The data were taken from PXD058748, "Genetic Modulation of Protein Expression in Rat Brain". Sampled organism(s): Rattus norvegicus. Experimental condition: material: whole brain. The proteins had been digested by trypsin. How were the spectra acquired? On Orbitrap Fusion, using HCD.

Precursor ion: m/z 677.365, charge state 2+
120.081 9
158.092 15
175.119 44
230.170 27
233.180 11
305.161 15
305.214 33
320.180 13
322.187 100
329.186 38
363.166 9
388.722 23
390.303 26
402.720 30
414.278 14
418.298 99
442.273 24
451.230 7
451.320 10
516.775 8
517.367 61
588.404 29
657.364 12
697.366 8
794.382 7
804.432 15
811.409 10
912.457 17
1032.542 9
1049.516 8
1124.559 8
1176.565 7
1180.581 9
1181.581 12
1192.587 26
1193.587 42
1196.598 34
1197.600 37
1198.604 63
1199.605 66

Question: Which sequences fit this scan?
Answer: [TMTpro]-HTNFVEFR (very strong)

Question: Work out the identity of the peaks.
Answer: imm(F) at 120.081, y1-NH3 at 158.092, y1 at 175.119, y2-NH3 at 305.161, tag ion at 305.214, y2 at 322.187, TNF internal at 363.166, b4²⁺ at 402.720, a1 at 414.278, b1 at 442.273, y3 at 451.230, b6²⁺ at 516.775, b3 at 657.364, y5 at 697.366, y6-NH3 at 794.382, b4 at 804.432, y6 at 811.409, y7 at 912.457, b6 at 1032.542

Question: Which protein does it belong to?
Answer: AP-2 complex subunit sigma (Ap2s1, P62744), residues 46 to 53.

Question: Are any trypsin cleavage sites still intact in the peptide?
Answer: Count: 0.

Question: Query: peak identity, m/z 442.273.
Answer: m/z 442.273 is identified as b1, representing the first residue (H), charge 1+.

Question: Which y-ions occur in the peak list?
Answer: y1, y2, y3, y5, y6 and y7.